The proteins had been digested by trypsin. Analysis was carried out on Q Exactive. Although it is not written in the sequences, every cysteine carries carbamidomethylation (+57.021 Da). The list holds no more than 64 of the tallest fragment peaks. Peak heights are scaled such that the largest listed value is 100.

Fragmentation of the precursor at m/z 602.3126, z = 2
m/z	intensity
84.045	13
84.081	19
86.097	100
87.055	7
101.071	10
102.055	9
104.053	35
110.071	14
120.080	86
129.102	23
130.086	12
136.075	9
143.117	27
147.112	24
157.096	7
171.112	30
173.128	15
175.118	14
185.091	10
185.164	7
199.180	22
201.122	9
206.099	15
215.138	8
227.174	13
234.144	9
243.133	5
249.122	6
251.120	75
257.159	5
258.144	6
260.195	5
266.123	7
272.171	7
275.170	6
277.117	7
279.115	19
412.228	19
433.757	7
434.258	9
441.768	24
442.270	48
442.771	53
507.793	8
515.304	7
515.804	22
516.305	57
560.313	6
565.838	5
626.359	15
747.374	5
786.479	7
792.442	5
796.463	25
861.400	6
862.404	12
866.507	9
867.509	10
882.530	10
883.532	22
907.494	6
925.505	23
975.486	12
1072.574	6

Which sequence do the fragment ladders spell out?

For the precursor at m/z 602.3126 in charge state 2+, the neutral mass is 1202.611 Da.

y ladder (C-terminus first), start = water + proton (19.018):
y1 147.112: +128.094 = K
y2 275.170: +128.058 = Q
y3 412.228: +137.058 = H
y5 626.359: +214.131 = maybe L/I + T; order not shown
y7 796.463: +170.104 = maybe A + V, or G + L/I; order not shown
y8 925.505: +129.042 = E
y9 1072.574: +147.069 = F
Gap from the last y ion to MH+: 131.04 = M

From these steps alone: MFE<170.104><214.131>HQK.

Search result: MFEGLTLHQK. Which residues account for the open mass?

The gap of 170.104 is GL, calculated 170.106.
The gap of 214.131 is TL, calculated 214.132.
The peptide's calculated mass is 1202.612 Da.

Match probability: 99%
Fragment assignments:
84.045  E-H2O immonium
84.081  K-NH3 immonium
86.097  L/I immonium
101.071  Q immonium
102.055  E immonium
104.053  M immonium
110.071  H immonium
120.080  F immonium
129.102  y(1)-H2O
130.086  y(1)-NH3
143.117  internal-GL-CO
147.112  y(1)
171.112  internal-GL
215.138  internal-LT
249.122  internal-FE-CO
251.120  a(2)
257.159  y(2)-H2O
258.144  y(2)-NH3
266.123  internal-HQ
275.170  y(2)
277.117  internal-FE
279.115  b(2)
412.228  y(3)
626.359  y(5)
796.463  y(7)
907.494  y(8)-H2O
925.505  y(8)
1072.574  y(9)